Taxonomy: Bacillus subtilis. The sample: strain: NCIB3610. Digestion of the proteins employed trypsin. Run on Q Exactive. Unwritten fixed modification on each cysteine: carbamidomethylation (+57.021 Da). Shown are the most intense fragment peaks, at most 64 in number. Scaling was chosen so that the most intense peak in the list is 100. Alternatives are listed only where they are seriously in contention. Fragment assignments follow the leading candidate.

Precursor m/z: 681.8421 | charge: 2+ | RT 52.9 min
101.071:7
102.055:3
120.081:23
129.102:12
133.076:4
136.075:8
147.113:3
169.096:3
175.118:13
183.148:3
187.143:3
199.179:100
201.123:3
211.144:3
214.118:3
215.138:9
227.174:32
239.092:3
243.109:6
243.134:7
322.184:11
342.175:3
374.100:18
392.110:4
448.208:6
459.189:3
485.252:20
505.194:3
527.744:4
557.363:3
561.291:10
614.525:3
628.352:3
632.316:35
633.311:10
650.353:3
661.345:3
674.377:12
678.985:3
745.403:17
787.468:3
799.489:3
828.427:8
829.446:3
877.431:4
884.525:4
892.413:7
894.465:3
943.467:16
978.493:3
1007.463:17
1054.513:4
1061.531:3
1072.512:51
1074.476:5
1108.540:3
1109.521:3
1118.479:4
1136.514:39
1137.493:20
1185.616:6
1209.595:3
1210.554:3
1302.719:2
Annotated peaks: [(102.055, "immonium E"), (120.081, "immonium F"), (136.075, "immonium Y"), (175.118, "y1"), (199.179, "a2"), (215.138, "internal IE-CO"), (227.174, "b2"), (243.134, "internal IE"), (322.184, "y2"), (374.100, "internal EDM[Oxidation]-H2O"), (392.110, "internal EDM[Oxidation]"), (485.252, "y3"), (505.194, "internal IEDM[Oxidation]"), (632.316, "y4"), (745.403, "y5"), (943.467, "y7-CH4SO"), (1007.463, "y7"), (1072.512, "y8-CH4SO"), (1118.479, "y8-H2O"), (1136.514, "y8")]
Candidate: LIEDM[Oxidation]IFYFR
Conf.: 0.99
Could also be: n/a
PTMs: oxidation on M5 | Elemental formula: C65H95N13O17S | Monoisotopic mass: 1361.6690 Da | Precursor mass error: +0.5 ppm | Share of listed intensity explained: 67% | Cleavages seen: 7 of 9 | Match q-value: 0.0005 | From protein: DNA polymerase III subunit tau (dnaX, P09122) | Taxon: Bacillus subtilis | Neutral mass: 1361.670 Da